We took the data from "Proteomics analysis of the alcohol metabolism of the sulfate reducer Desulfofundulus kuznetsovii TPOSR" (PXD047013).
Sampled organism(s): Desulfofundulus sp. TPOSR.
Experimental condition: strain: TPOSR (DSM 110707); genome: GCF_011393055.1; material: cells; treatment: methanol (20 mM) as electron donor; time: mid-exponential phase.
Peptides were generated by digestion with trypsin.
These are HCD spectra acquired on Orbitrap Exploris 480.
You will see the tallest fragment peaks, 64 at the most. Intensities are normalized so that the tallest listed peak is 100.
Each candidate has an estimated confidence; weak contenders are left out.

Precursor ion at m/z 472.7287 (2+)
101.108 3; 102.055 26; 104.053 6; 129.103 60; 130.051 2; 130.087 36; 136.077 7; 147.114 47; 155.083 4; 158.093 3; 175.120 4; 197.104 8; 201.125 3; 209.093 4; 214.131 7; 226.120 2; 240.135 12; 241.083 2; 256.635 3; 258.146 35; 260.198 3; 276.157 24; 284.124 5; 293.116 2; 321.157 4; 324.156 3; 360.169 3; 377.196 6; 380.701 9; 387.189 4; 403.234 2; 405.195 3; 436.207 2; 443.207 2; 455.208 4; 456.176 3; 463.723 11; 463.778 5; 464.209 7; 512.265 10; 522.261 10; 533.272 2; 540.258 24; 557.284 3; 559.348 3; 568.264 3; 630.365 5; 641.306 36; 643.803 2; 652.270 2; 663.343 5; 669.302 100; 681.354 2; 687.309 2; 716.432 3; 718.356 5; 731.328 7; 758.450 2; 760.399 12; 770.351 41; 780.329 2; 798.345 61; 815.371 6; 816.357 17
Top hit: GRYYEEK, probability 0.99
Molecular formula: C42H61N11O14
Precursor error: +3.1 ppm
Matched intensity: 77%
Backbone bonds with an ion: 5 of 6
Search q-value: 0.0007
Measured neutral mass: 943.443 Da
Residues the ladder does not order: G1-R2
Annotation: 101.108 imm K; 102.055 imm E; 129.103 y1-H2O; 130.087 y1-NH3; 136.077 imm Y; 147.114 y1; 197.104 b2-NH3; 214.131 b2; 258.146 y2-H2O; 276.157 y2; 293.116 internal YE; 360.169 b3-NH3; 377.196 b3; 387.189 y3-H2O; 405.195 y3; 456.176 internal YYE; 463.723 prec-H2O++; 512.265 a4; 540.258 b4; 568.264 y4; 641.306 a5; 652.270 b5-NH3; 669.302 b5; 731.328 y5; 770.351 a6; 780.329 b6-H2O; 798.345 b6